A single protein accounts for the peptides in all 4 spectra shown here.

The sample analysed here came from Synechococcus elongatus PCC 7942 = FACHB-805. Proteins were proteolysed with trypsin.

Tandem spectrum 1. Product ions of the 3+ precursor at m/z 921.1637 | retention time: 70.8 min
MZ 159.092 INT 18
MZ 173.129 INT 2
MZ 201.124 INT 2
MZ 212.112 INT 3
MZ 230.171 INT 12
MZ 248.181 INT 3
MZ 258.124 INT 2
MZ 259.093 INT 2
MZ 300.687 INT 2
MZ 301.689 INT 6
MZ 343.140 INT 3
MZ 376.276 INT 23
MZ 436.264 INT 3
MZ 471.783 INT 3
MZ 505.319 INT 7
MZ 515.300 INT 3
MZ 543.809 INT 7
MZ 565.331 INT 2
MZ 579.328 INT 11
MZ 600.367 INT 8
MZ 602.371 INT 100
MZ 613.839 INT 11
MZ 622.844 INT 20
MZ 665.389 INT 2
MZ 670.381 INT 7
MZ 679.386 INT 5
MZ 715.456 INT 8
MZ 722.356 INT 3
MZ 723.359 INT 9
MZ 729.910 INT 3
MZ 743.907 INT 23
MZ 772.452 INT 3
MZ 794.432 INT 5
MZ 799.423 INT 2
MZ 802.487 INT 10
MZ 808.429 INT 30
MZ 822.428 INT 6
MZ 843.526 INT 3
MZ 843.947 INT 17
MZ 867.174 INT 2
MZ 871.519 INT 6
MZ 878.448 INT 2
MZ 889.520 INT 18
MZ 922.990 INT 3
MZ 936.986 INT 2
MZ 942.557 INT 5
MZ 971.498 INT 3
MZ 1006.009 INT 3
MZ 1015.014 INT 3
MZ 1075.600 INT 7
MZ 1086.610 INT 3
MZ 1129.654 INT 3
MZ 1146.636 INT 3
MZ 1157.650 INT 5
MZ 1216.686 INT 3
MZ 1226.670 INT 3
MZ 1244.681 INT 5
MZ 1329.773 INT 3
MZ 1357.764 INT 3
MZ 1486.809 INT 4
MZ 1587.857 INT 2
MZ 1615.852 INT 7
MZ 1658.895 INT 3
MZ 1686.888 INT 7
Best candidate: (tmt)-RVDTAVASGASLEEAWSSIPEK(tmt), confident, 99%
What each peak is:
159.092	Imm-W
173.129	internal-SL-CO
201.124	internal-SL
230.171	cleaved tag
258.124	internal-AW
259.093	internal-EE
300.687	b3++
301.689	y3++
376.276	y1
436.264	b6++
471.783	b7++
505.319	y2
515.300	b8++
543.809	b9++
579.328	b10++
600.367	b3
602.371	y3
613.839	b11-H2O++
622.844	b11++
670.381	b12-H2O++
679.386	b12++
715.456	y4
743.907	b13++
772.452	b5
799.423	b14-H2O++
802.487	y5
808.429	b14++
843.526	a6
843.947	b15++
871.519	b6
889.520	y6
936.986	b16++
942.557	b7
971.498	b17-H2O++
1015.014	b18-H2O++
1075.600	y7
1086.610	b9
1129.654	a10
1146.636	y8
1157.650	b10
1216.686	a11
1226.670	b11-H2O
1244.681	b11
1329.773	a12
1357.764	b12
1486.809	b13
1587.857	a14
1615.852	b14
1658.895	a15
1686.888	b15

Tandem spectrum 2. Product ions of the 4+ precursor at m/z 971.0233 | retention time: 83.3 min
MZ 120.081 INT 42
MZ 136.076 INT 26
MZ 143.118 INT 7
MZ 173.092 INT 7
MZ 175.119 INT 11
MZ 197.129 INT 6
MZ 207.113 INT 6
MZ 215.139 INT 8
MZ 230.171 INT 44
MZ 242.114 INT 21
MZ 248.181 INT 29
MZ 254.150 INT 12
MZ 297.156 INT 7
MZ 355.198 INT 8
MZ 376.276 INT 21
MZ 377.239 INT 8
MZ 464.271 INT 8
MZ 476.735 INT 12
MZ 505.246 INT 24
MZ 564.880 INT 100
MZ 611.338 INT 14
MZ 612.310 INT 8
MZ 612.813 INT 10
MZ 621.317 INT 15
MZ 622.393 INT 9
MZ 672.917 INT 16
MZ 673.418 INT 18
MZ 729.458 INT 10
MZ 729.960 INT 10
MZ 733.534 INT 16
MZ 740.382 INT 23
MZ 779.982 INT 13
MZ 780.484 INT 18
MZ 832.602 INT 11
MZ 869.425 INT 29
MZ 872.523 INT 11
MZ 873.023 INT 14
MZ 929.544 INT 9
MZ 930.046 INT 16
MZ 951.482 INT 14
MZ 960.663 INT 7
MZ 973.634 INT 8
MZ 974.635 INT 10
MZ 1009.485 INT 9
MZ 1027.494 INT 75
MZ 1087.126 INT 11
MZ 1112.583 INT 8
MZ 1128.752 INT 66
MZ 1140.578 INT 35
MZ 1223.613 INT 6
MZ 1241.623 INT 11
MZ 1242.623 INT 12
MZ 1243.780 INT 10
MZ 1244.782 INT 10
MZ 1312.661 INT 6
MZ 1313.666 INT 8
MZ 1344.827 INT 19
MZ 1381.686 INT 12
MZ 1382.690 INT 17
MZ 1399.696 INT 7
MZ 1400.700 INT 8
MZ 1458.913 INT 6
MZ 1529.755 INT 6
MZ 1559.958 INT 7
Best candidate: (tmt)-FSFEETGITASFYGGSLNGQTITDPAQVK(tmt)K(tmt), confident, 99%
What each peak is:
120.081	Imm-F
136.076	Imm-Y
173.092	internal-TA
197.129	internal-IT-H2O
215.139	internal-IT
230.171	cleaved tag
297.156	internal-PAQ
376.276	y1
377.239	b1
464.271	b2
564.880	y6++
611.338	b3
622.393	y7++
672.917	y8++
673.418	y8++ M+1
729.458	y9++
729.960	y9++ M+1
733.534	y2
740.382	b4
779.982	y10++
780.484	y10++ M+1
832.602	y3
869.425	b5
872.523	y12++
873.023	y12++ M+1
929.544	y13++
930.046	y13++ M+1
960.663	y4
1009.485	b7-H2O
1027.494	b7
1112.583	a8
1128.752	y6
1140.578	b8
1223.613	b9-H2O
1241.623	b9
1242.623	b9 M+1
1243.780	y7
1244.782	y7 M+1
1312.661	b10
1313.666	b10 M+1
1344.827	y8
1381.686	b11-H2O
1382.690	b11-H2O M+1
1399.696	b11
1400.700	b11 M+1

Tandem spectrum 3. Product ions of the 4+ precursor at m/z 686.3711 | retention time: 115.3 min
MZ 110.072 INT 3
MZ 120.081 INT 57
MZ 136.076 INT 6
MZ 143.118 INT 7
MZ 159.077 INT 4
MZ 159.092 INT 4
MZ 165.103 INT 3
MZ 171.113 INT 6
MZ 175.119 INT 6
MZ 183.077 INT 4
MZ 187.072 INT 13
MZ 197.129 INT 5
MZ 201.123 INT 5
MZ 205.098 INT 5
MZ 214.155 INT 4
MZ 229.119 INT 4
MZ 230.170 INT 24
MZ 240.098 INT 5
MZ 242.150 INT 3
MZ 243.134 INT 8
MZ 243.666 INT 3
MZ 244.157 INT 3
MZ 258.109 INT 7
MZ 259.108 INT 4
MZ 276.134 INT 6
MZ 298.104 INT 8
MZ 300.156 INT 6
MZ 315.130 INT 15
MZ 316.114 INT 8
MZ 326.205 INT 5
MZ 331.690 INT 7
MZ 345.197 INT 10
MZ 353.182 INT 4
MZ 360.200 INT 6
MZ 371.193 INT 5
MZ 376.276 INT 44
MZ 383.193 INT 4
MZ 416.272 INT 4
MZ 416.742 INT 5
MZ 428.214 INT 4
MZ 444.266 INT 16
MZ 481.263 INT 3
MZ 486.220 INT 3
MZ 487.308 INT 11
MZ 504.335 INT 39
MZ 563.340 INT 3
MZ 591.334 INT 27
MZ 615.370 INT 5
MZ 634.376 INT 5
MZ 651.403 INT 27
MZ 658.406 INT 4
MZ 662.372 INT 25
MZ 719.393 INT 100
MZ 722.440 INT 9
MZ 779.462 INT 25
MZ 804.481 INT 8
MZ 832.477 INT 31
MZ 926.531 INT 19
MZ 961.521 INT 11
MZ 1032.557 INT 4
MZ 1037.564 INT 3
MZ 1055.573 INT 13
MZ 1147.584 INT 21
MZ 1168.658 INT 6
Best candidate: (tmt)-DVFAGIEADLGEQIEFGAFQK(tmt), probable, 90%
What each peak is:
120.081	Imm-F
143.118	internal-GI-CO
159.077	internal-AD-CO
171.113	internal-GI
187.072	internal-AD
201.123	internal-DL-CO
205.098	internal-FG
214.155	internal-QI-CO
229.119	internal-DL
230.170	cleaved tag
240.098	internal-EQ-H2O
242.150	internal-QI
243.134	internal-IE
244.157	y2-NH3++
258.109	internal-EQ
276.134	internal-FQ
298.104	internal-EAD-H2O
300.156	internal-GIE
315.130	internal-GEQ
316.114	internal-EAD
326.205	y3++
345.197	b1
353.182	internal-EQI-H2O
371.193	internal-EQI
376.276	y1
416.272	a2
428.214	internal-LGEQ
444.266	b2
487.308	y2-NH3
504.335	y2
563.340	a3
591.334	b3
634.376	y3-NH3
651.403	y3
662.372	b4
719.393	b5
722.440	y4
779.462	y5
804.481	a6
832.477	b6
926.531	y6
961.521	b7
1032.557	b8
1037.564	y7-H2O
1055.573	y7
1147.584	b9
1168.658	y8

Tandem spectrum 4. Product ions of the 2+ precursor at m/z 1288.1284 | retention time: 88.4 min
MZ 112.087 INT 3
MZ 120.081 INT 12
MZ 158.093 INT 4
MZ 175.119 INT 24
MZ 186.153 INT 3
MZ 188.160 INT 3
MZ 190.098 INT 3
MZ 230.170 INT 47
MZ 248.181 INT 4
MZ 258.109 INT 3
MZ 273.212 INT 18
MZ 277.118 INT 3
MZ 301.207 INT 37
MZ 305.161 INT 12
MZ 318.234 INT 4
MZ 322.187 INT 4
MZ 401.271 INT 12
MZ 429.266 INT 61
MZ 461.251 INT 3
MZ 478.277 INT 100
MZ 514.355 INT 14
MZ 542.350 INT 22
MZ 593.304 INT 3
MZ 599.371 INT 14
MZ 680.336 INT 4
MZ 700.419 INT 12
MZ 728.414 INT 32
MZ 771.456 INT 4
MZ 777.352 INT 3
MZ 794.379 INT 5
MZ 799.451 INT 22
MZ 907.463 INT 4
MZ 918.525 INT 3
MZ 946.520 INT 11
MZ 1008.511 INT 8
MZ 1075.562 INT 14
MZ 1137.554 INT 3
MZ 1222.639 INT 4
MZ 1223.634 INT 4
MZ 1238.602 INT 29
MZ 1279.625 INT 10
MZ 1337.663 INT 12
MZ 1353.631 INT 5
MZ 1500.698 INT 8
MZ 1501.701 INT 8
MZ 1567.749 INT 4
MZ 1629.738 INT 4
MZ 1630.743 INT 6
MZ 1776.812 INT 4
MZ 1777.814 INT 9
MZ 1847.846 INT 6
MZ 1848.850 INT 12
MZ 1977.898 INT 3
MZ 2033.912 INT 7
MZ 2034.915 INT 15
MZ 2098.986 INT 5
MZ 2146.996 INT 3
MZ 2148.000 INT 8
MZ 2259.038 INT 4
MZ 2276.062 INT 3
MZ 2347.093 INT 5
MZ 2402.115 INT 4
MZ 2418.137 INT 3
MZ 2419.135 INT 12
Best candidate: (tmt)-AQLGEAFEFDTETLNSDGVFR, confident, 99%
What each peak is:
112.087	Imm-R-NH3
120.081	Imm-F
158.093	y1-NH3
175.119	y1
230.170	cleaved tag
258.109	internal-GEA
273.212	a1
277.118	internal-FE
301.207	b1
305.161	y2-NH3
322.187	y2
401.271	a2
429.266	b2
461.251	y4-NH3
478.277	y4
514.355	a3
542.350	b3
593.304	y5
599.371	b4
680.336	y6
700.419	a5
728.414	b5
771.456	a6
777.352	y7-NH3
794.379	y7
799.451	b6
907.463	y8
918.525	a7
946.520	b7
1008.511	y9
1075.562	b8
1137.554	y10
1222.639	b9
1223.634	b9 M+1
1238.602	y11
1279.625	precursor-NH3++
1337.663	b10
1353.631	y12
1500.698	y13
1501.701	y13 M+1
1567.749	b12
1629.738	y14
1630.743	y14 M+1
1776.812	y15
1847.846	y16
1848.850	y16 M+1
2033.912	y18
2034.915	y18 M+1
2146.996	y19

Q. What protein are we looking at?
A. Photosystem II CP47 reaction center protein (psbB, P31094).

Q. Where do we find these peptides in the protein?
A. RVDTAVASGASLEEAWSSIPEK (287-308), FSFEETGITASFYGGSLNGQTITDPAQVKK (390-419), AQLGEAFEFDTETLNSDGVFR (424-444), DVFAGIEADLGEQIEFGAFQK (477-497).

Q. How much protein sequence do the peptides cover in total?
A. 94 of the 508 residues, or 19%.